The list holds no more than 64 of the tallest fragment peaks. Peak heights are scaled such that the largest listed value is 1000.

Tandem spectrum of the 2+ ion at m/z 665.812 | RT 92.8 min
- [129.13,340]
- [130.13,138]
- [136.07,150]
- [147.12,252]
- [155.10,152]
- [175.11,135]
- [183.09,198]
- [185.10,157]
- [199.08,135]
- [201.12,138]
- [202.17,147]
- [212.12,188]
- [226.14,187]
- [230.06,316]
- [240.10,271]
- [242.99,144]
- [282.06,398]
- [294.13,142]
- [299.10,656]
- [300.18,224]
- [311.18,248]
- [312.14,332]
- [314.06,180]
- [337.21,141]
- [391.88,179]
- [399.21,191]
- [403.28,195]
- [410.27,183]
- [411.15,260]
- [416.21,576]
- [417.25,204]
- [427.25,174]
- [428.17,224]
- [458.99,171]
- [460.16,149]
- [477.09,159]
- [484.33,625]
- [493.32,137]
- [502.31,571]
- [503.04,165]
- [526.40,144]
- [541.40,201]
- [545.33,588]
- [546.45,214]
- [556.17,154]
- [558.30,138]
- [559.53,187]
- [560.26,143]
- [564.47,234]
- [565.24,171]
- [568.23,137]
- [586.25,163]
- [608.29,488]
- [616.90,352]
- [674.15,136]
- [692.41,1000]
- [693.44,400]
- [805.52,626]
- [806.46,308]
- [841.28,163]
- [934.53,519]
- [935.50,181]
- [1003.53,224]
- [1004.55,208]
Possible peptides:
  NDS[+79.9663]ELFELRK (almost certain)
Molecular formula: C54H88N15O22P
Monoisotopic mass: 1329.5966 Da
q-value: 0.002
Source protein: Flavin carrier protein 2 (FLC2, P39719)
Taxon: Saccharomyces cerevisiae
Neutral mass: 1329.609 Da
Fragment matches: y1-H2O 129.13, y1 147.12, a2 202.17, b2-H2O 212.12, b2 230.06, b3-H3PO4 299.10, y6^2 403.28, y3 416.21, y3 M+1 417.25, b4-H3PO4 428.17, y8-H3PO4^2 502.31, y4 545.33, y4 M+1 546.45, prec-H3PO4^2 616.90, y5 692.41, y5 M+1 693.44, y6 805.52, y6 M+1 806.46, y7 934.53, y7 M+1 935.50, y8-H3PO4 1003.53

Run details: Sample source (organism): Saccharomyces cerevisiae. The study examines how the TORC1 regulators Ait1, Gcn2 and SEAC/GATOR tune TORC1 signalling in budding yeast as cells shift from glutamine to proline medium and then to complete nitrogen starvation. Phosphoproteomics, with total protein measured from the enrichment flow-through, is compared across mutant strains and nitrogen conditions. The digestion used trypsin. The mass spectrometer was Orbitrap Fusion Lumos. Fragments were measured at unit resolution, so match them within 0.5 m/z.